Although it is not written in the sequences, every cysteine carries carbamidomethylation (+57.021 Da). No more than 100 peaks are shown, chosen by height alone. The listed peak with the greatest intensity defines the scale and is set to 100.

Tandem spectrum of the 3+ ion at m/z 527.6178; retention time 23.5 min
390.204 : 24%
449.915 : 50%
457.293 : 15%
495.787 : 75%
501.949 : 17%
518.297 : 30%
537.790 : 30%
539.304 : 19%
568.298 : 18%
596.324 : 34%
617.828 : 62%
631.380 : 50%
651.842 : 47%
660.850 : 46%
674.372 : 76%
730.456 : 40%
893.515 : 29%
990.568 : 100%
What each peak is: {"518.297": "y4", "631.380": "y5", "730.456": "y6", "893.515": "y7", "990.568": "y8", "495.787": "y8^2", "539.304": "y9^2", "660.850": "y12^2", "390.204": "b3", "596.324": "b11^2", "651.842": "y12-18^2"}
Leading candidate: FIEGGSPYVLKNEK
Chance of being right: 99%
Modified residues: none | Monoisotopic mass: 1579.8246 Da | Explained intensity: 65% | Bond coverage: 9 of 13

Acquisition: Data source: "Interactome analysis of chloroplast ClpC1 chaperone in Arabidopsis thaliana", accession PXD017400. Sample source (organism): Arabidopsis thaliana. Strep-Tactin XT affinity purification, SDS-PAGE, 6 gel slices per lane, in-gel trypsin digestion, nanoLC C18 100 min gradient, Q Exactive data-dependent MS/MS. The sample: material: rosette leaf, StrepTactin affinity eluate. Peptides were generated by digestion with trypsin. Measured on Q Exactive.